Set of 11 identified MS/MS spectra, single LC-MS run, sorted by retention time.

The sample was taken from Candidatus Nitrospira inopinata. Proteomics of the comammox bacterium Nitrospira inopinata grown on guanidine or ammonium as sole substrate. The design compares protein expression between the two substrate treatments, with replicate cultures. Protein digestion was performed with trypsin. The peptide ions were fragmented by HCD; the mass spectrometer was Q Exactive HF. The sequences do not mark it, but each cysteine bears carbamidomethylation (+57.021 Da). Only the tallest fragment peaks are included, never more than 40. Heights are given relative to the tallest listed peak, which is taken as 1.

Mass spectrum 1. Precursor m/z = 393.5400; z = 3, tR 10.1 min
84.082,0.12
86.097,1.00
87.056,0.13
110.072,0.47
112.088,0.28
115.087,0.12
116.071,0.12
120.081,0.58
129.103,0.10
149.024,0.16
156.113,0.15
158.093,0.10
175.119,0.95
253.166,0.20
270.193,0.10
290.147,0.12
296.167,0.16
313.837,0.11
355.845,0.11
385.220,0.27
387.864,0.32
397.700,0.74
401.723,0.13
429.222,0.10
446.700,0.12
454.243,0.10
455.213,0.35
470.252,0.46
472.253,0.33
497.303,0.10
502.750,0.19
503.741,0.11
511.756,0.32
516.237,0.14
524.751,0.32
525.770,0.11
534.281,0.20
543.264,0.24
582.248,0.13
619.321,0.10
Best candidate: IRDSFNRDR
Match probability: 0.99
PTMs: none
Precursor error: +2.5 ppm
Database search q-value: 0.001
What each peak is: 86.097 immonium L/I; 87.056 immonium N; 112.088 immonium R-NH3; 120.081 immonium F; 158.093 y1-NH3+; 175.119 y1+; 253.166 b2-NH3+; 270.193 b2+; 290.147 y2+; 355.845 y8+++; 385.220 b3+; 387.864 parent-NH3+++; 397.700 y6++; 429.222 y3-NH3+; 446.700 y7-NH3++; 454.243 b4-H2O+; 455.213 y7++; 472.253 b4+; 502.750 b8++; 524.751 y8-NH3++; 543.264 y4-NH3+; 619.321 b5+

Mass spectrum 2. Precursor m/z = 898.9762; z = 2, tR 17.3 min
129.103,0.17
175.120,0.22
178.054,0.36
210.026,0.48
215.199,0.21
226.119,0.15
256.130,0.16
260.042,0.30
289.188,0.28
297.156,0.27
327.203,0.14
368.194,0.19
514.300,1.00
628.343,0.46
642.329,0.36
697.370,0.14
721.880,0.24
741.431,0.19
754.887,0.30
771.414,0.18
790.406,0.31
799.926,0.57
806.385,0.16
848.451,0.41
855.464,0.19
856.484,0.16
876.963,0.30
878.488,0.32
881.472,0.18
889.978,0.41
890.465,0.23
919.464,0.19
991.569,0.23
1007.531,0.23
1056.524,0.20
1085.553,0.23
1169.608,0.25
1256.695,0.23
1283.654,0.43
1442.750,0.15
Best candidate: TPGVGEHQLHINPQAAK
Match probability: 0.99
PTMs: none
Precursor error: +2.7 ppm
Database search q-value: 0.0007
What each peak is: 129.103 y1-H2O+; 226.119 int. PQ; 256.130 b3+; 289.188 y3+; 297.156 int. PQA; 368.194 int. PQAA; 514.300 y5+; 628.343 y6+; 642.329 b12++; 721.880 y13++; 741.431 y7+; 754.887 b14++; 771.414 y14++; 790.406 b15++; 799.926 y15++; 806.385 b8+; 848.451 y16++; 878.488 y8+; 889.978 parent-H2O++; 890.465 parent-NH3++; 919.464 b9+; 991.569 y9+; 1056.524 b10+; 1169.608 b11+; 1256.695 y11+; 1283.654 b12+; 1442.750 y13+

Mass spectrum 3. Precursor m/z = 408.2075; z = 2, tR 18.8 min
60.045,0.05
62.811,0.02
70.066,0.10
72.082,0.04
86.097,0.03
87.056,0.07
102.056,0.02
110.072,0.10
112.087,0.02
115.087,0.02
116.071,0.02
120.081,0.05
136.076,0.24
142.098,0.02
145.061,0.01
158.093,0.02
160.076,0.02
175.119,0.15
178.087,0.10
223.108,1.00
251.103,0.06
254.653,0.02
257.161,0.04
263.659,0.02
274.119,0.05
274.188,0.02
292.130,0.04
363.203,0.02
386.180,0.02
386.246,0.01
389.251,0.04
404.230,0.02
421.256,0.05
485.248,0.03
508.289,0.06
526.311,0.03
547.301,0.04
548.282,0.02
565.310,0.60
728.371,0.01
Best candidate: SYGSFVR
Match probability: 0.99
PTMs: none
Precursor error: +3.8 ppm
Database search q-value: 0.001
What each peak is: 60.045 a1+; 72.082 immonium V; 112.087 immonium R-NH3; 120.081 immonium F; 136.076 immonium Y; 145.061 int. GS; 158.093 y1-NH3+; 175.119 y1+; 223.108 a2+; 251.103 b2+; 257.161 y2-NH3+; 274.119 int. GSF-H2O; 274.188 y2+; 292.130 int. GSF; 404.230 y3-NH3+; 421.256 y3+; 508.289 y4+; 547.301 y5-H2O+; 548.282 y5-NH3+; 565.310 y5+; 728.371 y6+

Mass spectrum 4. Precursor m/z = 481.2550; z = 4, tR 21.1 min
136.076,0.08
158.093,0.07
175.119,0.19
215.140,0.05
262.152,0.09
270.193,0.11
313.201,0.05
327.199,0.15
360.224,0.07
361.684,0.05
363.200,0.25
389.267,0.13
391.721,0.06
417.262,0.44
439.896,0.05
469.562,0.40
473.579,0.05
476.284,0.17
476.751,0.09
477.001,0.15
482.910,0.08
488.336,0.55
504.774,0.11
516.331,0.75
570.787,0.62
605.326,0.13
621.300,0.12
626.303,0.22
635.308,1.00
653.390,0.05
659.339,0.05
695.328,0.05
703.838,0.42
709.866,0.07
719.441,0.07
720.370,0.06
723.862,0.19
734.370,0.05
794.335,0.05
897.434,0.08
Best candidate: RLFVHESRYEELTSR
Match probability: 0.99
PTMs: none
Precursor error: +5.3 ppm
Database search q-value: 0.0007
What each peak is: 136.076 immonium Y; 158.093 y1-NH3+; 175.119 y1+; 215.140 int. LT; 262.152 y2+; 270.193 b2+; 327.199 b5++; 363.200 y3+; 389.267 a3+; 391.721 b6++; 417.262 b3+; 439.896 b10+++; 469.562 y11+++; 476.284 y4+; 476.751 parent-H2O++++; 477.001 parent-NH3++++; 482.910 b11+++; 488.336 a4+; 504.774 b8-NH3++; 516.331 b4+; 570.787 y9++; 605.326 y5+; 626.303 y10-H2O++; 635.308 y10++; 653.390 b5+; 659.339 b10++; 695.328 y11-NH3++; 703.838 y11++; 723.862 b11++; 734.370 y6+; 897.434 y7+

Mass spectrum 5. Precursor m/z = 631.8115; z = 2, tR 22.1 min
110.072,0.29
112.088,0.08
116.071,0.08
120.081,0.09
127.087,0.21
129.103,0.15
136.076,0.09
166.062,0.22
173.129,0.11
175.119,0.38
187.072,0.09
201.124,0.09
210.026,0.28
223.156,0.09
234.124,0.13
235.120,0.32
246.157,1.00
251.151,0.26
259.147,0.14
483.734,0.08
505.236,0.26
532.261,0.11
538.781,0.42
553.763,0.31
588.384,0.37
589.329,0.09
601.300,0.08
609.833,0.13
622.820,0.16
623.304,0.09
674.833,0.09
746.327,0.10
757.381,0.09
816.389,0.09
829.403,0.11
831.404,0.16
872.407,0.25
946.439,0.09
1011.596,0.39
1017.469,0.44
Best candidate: ADLSIMDRDAR
Match probability: 0.90
PTMs: none
Precursor error: -0.0 ppm
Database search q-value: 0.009
What each peak is: 112.088 immonium R-NH3; 175.119 y1+; 187.072 b2+; 246.157 y2+; 538.781 y9++; 623.304 parent-NH3++; 946.439 y8-NH3+; 1017.469 b9+

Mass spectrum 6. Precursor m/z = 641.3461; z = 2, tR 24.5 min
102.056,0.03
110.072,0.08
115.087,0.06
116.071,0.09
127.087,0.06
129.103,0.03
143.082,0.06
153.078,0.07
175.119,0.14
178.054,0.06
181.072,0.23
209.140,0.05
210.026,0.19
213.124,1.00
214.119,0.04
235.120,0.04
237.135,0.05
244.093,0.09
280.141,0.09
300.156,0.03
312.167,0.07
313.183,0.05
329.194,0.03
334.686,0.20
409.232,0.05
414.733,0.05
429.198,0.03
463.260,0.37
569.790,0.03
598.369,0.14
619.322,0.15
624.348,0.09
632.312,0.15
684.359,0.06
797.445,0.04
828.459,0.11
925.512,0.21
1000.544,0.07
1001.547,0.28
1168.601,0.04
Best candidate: IDGAPPTEVINR
Match probability: 0.90
PTMs: none
Precursor error: +4.0 ppm
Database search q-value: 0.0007
What each peak is: 102.056 immonium E; 175.119 y1+; 414.733 y7++; 463.260 y8++; 828.459 y7+; 925.512 y8+; 1168.601 y11+

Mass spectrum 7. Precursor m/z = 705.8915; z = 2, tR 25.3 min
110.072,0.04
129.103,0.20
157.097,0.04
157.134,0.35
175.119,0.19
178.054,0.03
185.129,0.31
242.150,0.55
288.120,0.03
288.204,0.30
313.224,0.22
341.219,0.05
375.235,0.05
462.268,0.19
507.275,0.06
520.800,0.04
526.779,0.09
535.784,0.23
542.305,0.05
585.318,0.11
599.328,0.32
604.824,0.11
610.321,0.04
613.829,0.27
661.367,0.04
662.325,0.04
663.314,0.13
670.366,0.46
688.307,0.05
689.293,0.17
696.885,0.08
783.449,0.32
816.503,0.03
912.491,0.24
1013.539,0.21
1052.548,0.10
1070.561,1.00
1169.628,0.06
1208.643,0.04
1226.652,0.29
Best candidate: ALGVGTELAHSSIR
Match probability: 0.99
PTMs: none
Precursor error: +4.1 ppm
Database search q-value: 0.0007
What each peak is: 110.072 immonium H; 129.103 int. GV-CO; 157.097 int. GV; 157.134 a2+; 175.119 y1+; 185.129 b2+; 242.150 b3+; 288.120 int. GTE; 288.204 y2+; 313.224 a4+; 341.219 b4+; 375.235 y3+; 462.268 y4+; 507.275 y9++; 526.779 y10-H2O++; 535.784 y10++; 585.318 y11++; 599.328 y5+; 604.824 y12-H2O++; 610.321 b7-H2O+; 613.829 y12++; 661.367 y13-H2O++; 670.366 y6+; 696.885 parent-H2O++; 783.449 y7+; 912.491 y8+; 1013.539 y9+; 1052.548 y10-H2O+; 1070.561 y10+; 1169.628 y11+; 1208.643 y12-H2O+; 1226.652 y12+

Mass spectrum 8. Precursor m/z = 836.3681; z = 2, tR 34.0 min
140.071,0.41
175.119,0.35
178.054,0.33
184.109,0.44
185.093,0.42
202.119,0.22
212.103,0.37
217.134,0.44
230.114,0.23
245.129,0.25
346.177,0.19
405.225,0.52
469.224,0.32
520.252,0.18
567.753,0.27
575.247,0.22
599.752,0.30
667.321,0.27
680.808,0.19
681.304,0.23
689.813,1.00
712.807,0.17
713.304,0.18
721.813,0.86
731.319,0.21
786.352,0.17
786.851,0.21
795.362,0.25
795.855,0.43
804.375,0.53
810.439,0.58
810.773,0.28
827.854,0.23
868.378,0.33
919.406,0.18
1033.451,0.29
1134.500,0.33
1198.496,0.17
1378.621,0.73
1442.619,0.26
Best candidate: QTPFTNDHFDFM[Oxidation]R
Match probability: 0.99
PTMs: oxidation on M12
Precursor error: +4.1 ppm
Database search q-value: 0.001
What each peak is: 175.119 y1+; 202.119 a2+; 212.103 b2-H2O+; 230.114 b2+; 346.177 int. TPF; 405.225 y3-CH4SO+; 469.224 y3+; 520.252 y4-CH4SO+; 567.753 y9-CH4SO++; 575.247 int. PFTND; 599.752 y9++; 667.321 y5-CH4SO+; 689.813 y11-CH4SO++; 712.807 y11-H2O++; 713.304 y5-H2O+; 721.813 y11++; 731.319 y5+; 804.375 y6-CH4SO+; 827.854 parent-NH3++; 868.378 y6+; 919.406 y7-CH4SO+; 1033.451 y8-CH4SO+; 1134.500 y9-CH4SO+; 1198.496 y9+; 1378.621 y11-CH4SO+; 1442.619 y11+

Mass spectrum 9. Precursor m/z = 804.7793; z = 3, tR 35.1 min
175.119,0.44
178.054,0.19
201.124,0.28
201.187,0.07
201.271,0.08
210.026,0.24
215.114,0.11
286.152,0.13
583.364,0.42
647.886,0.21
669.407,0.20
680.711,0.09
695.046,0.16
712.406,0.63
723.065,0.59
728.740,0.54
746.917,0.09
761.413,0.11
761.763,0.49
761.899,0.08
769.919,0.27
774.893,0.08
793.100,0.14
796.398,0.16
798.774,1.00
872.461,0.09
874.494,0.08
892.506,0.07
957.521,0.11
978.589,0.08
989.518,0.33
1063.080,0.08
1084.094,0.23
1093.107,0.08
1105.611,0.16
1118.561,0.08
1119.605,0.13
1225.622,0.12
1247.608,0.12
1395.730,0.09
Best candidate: EVPGVHVRDEEGLGIRPNIGIR
Match probability: 0.90
PTMs: none
Precursor error: +5.3 ppm
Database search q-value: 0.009
What each peak is: 175.119 y1+; 201.124 a2+; 583.364 y11++; 647.886 y12++; 669.407 y6+; 712.406 y13++; 728.740 y20+++; 761.413 y14-NH3++; 761.763 y21+++; 769.919 y14++; 798.774 parent-H2O+++; 872.461 b16++; 874.494 b8+; 957.521 y17-NH3++; 978.589 y9-NH3+; 989.518 b9+; 1084.094 y20-NH3++; 1118.561 b10+; 1119.605 b21++; 1247.608 b11+

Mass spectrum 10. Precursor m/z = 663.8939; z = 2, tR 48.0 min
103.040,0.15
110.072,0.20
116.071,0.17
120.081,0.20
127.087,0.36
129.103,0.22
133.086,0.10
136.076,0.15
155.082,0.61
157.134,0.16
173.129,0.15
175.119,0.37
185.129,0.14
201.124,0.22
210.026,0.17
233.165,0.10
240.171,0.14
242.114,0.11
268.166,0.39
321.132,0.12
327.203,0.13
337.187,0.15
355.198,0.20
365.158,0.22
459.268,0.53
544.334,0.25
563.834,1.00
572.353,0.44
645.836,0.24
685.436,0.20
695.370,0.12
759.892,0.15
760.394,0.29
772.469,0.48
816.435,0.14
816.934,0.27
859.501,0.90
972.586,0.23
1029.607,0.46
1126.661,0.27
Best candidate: ISPGLSSLLGQVR
Match probability: 0.99
PTMs: none
Precursor error: +4.9 ppm
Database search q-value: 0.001
What each peak is: 127.087 int. PG-CO; 155.082 int. PG; 173.129 a2+; 175.119 y1+; 201.124 b2+; 242.114 int. SPG; 268.166 int. PGL; 327.203 a4+; 337.187 b4-H2O+; 355.198 b4+; 459.268 y4+; 563.834 y11++; 572.353 y5+; 685.436 y6+; 772.469 y7+; 859.501 y8+; 972.586 y9+; 1029.607 y10+; 1126.661 y11+

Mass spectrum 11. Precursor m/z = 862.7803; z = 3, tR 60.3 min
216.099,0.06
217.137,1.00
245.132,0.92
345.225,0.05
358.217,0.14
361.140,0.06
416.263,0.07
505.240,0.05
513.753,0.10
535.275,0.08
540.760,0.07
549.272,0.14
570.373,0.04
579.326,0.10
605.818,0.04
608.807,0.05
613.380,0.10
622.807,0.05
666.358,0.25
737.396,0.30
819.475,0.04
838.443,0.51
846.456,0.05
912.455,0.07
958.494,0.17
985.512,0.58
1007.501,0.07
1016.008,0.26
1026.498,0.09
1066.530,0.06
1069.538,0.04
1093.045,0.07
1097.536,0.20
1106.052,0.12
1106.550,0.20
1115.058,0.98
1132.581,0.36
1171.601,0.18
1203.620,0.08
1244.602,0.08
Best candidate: MLLPTDRNTLNNAFFTASYAGLR
Match probability: 0.99
PTMs: none
Precursor error: +5.0 ppm
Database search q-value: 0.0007
What each peak is: 216.099 int. NT; 217.137 a2+; 245.132 b2+; 345.225 y3+; 358.217 b3+; 416.263 y4+; 579.326 y5+; 666.358 y6+; 737.396 y7+; 838.443 y8+; 958.494 y17++; 985.512 y9+; 1007.501 y18-NH3++; 1016.008 y18++; 1066.530 y19++; 1106.052 y20-H2O++; 1106.550 y20-NH3++; 1115.058 y20++; 1132.581 y10+; 1171.601 y21++; 1203.620 y11+